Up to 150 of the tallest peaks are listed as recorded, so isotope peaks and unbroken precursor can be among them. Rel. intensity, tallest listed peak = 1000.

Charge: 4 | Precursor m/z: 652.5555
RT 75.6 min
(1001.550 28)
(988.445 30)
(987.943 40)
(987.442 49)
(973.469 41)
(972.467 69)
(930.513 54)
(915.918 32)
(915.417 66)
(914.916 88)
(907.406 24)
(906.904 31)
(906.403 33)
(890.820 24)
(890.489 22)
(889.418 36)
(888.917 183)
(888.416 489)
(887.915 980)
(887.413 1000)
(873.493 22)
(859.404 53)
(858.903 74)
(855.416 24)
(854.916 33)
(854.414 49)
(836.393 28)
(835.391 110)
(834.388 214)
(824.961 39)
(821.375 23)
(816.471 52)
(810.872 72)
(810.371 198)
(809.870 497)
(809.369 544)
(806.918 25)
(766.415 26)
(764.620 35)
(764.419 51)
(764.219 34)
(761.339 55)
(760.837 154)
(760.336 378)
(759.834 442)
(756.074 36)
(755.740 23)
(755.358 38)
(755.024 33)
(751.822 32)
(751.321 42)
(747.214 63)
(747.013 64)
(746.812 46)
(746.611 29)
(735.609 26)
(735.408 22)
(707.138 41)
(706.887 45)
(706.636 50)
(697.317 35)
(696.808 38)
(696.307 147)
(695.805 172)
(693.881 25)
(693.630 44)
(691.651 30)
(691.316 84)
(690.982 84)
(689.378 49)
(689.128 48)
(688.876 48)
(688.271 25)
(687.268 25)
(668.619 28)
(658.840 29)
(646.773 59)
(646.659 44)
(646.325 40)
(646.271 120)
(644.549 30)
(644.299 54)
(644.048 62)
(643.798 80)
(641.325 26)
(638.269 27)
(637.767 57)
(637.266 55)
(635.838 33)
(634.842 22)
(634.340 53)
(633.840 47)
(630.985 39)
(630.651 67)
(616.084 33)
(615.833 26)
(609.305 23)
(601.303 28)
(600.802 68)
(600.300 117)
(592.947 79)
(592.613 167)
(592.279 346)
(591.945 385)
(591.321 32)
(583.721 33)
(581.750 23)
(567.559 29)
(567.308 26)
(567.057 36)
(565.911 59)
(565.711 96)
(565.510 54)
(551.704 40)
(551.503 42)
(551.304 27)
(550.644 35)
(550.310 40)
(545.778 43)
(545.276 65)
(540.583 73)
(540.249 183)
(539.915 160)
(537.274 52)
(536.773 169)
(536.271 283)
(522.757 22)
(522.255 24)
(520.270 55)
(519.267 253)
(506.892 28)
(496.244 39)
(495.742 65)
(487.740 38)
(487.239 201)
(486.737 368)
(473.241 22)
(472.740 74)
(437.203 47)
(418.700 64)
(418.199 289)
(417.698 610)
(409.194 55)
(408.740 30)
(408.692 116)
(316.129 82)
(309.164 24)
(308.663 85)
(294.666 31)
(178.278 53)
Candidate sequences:
  ARQYPW[Dioxidation]GVVQVENENHC[Carbamidomethyl]DFVK [about even, 40%]
  something else [about even, 60%]
Neutral mass: 2606.193 Da
Peak assignments:
581.750,y9^2+
646.271,y10^2+
695.805,y11^2+
759.834,y12^2+
506.892,y12^3+
809.369,y13^2+
539.915,y13^3+
858.903,y14^2+
887.413,y15^2+
591.945,y15^3+
519.267,b4
308.663,b5^2+
834.388,b6
417.698,b6^2+
495.742,b8^2+
545.276,b9^2+
609.305,b10^2+
658.840,b11^2+
637.266,y10-H2O^2+
751.321,y12-NH3^2+
987.442,y16-H2O^2+
408.692,b6-H2O^2+
437.203,b7-H2O^2+
972.467,b8-H2O
486.737,b8-H2O^2+
536.271,b9-H2O^2+
600.300,b10-H2O^2+
316.129,internal-PW[Dioxidation]
309.164,b5^2+ iso1
409.194,b6-H2O^2+ iso1
418.199,b6^2+ iso1
418.700,b6^2+ iso2
487.239,b8-H2O^2+ iso1
487.740,b8-H2O^2+ iso2
496.244,b8^2+ iso1
520.270,b4 iso1
536.773,b9-H2O^2+ iso1
537.274,b9-H2O^2+ iso2
540.249,y13^3+ iso1
540.583,y13^3+ iso2
545.778,b9^2+ iso1
592.279,y15^3+ iso1
592.613,y15^3+ iso2
592.947,y15^3+ iso3
600.802,b10-H2O^2+ iso1
601.303,b10-H2O^2+ iso2
637.767,y10-H2O^2+ iso1
638.269,y10-H2O^2+ iso2
646.773,y10^2+ iso1
696.307,y11^2+ iso1
696.808,y11^2+ iso2
751.822,y12-NH3^2+ iso1
760.336,y12^2+ iso1
760.837,y12^2+ iso2
761.339,y12^2+ iso3
809.870,y13^2+ iso1
810.371,y13^2+ iso2
810.872,y13^2+ iso3
835.391,b6 iso1
836.393,b6 iso2
859.404,y14^2+ iso1
887.915,y15^2+ iso1
888.416,y15^2+ iso2
888.917,y15^2+ iso3
973.469,b8-H2O iso1
987.943,y16-H2O^2+ iso1
988.445,y16-H2O^2+ iso2

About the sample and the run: The origin of the sample is Mus musculus. The sample: material: hippocampal synaptosomes; treatment: DSSO cross-linking. Digestion protease: trypsin. Instrument: LTQ Orbitrap; fragmentation: CID.